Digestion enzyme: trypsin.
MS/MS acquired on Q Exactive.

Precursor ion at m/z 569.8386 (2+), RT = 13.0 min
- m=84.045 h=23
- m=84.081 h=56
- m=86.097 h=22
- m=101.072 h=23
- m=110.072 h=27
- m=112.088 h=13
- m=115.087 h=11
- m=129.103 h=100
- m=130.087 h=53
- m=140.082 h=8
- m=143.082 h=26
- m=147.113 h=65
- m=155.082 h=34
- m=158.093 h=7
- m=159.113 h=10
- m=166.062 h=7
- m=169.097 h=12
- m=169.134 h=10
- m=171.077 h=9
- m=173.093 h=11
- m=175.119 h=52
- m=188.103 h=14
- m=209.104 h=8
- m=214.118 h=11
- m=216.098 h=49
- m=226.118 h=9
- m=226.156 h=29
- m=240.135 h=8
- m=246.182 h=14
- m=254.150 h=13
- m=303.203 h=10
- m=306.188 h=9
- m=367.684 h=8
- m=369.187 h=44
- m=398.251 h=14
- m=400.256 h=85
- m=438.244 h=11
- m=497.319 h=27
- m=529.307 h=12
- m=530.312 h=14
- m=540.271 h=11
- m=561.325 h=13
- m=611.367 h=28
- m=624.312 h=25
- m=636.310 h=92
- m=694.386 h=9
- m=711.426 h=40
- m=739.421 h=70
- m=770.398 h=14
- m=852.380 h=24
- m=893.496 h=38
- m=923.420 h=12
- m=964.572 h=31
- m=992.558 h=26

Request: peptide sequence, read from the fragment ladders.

The precursor is at m/z 569.8386, its charge is 2+, and its neutral mass is 1137.663 Da.

y ions in order from the C-terminus, measured from water plus a proton (19.018):
y1 147.113: +128.095 = K
y2 246.182: +99.069 = V
y3 303.203: +57.021 = G
y4 400.256: +97.053 = P
What remains between the final y ion and the whole peptide (MH+)? 738.41 = residues left unassigned

We read the b series from the N-terminus, starting from a proton (1.007):
b(n) 398.251: +397.244 = residues left unassigned
b(n) 497.319: +99.068 = V
b(n) 611.367: +114.048 = N
b(n) 739.421: +128.054 = Q
b(n) 893.496: +154.075 = a gap that may be G + P (this step gives no order)
b(n) 992.558: +99.062 = V
Step from the last b ion to MH+ less water: 128.10 = K

Reading, N- to C-terminus: <gap 397.244>VNQPGVK (unresolved stretches are given as masses).

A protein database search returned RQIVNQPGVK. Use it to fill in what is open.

The gap of 397.244 is RQI, calculated 397.244.
Its calculated mass is 1137.662 Da, and the precursor gives 1137.663.

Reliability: 0.99
Annotated peaks: 84.05: imm. Q-NH3; 84.08: imm. K-NH3; 86.10: imm. L/I; 101.07: imm. Q; 112.09: imm. R-NH3; 129.10: y1-H2O; 130.09: y1-NH3; 147.11: y1; 246.18: y2; 254.15: internal-PGV; 303.20: y3; 306.19: b5 2+; 398.25: b3; 400.26: y4; 438.24: b8-H2O 2+; 497.32: b4; 561.33: prec-NH3 2+; 611.37: b5; 711.43: a6; 739.42: b6; 893.50: b8; 964.57: a9; 992.56: b9